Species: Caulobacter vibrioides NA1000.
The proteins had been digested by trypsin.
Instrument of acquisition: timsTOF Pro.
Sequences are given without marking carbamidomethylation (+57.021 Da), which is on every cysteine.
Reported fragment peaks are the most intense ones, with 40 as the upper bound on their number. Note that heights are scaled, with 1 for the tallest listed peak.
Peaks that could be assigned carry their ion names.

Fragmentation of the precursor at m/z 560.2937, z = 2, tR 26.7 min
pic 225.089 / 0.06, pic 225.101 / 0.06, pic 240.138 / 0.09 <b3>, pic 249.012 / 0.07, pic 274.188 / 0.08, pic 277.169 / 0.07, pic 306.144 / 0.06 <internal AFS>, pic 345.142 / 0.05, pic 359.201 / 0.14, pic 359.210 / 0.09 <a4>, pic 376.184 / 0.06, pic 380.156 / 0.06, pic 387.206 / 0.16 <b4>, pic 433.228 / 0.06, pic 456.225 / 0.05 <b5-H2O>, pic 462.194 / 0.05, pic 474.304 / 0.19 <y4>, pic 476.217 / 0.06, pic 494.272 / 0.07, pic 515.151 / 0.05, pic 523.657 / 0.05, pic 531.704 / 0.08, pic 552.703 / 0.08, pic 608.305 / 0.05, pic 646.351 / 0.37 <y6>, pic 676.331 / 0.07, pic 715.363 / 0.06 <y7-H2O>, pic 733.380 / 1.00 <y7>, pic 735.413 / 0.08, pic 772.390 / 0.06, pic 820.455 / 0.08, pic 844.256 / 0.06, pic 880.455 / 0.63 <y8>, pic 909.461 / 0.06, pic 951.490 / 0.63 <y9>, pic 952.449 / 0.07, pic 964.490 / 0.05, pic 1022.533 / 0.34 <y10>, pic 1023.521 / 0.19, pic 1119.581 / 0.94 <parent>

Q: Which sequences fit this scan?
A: PAAFSGDVVTR (confident)

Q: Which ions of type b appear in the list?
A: b3 and b4.

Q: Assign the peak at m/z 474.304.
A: m/z 474.304 is assigned as y4, that is, the last 4 residues (VVTR), charge 1+.

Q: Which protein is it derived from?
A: histidine kinase (CCNA_03436, A0A0H3CBK8), residues 392 to 402.